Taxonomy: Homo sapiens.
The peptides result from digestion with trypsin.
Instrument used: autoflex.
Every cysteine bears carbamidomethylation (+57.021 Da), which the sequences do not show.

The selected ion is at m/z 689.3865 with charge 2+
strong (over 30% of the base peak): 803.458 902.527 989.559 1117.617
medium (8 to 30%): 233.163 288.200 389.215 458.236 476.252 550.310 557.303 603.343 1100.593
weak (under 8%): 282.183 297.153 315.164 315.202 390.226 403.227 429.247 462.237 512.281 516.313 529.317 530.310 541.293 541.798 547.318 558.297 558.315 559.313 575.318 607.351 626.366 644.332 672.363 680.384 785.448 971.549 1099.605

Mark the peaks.
288.200 = y2 +LR; 403.227 = y3 +D; 516.313 = y4 +I; 603.343 = y5 +S; 803.458 = y7 +LS; 902.527 = y8 +V; 989.559 = y9 +S; 1117.617 = y10 +Q; 559.313 = y10^2; 389.215 = b3 +FIQ; 476.252 = b4 +S; 575.318 = b5 +V; 672.363 = y6-18; 785.448 = y7-18; 971.549 = y9-18; 1099.605 = y10-18; 1100.593 = y10-17; 550.310 = y10-18^2; 458.236 = b4-18; 557.303 = b5-18; 558.297 = b5-17; 233.163 = a2; 547.318 = a5; 680.384 = parent-18^2; 297.153 = internal-QSV-18; 315.164 = internal-QSV

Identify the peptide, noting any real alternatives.
FIQSVLSSIDLR
Reliability: high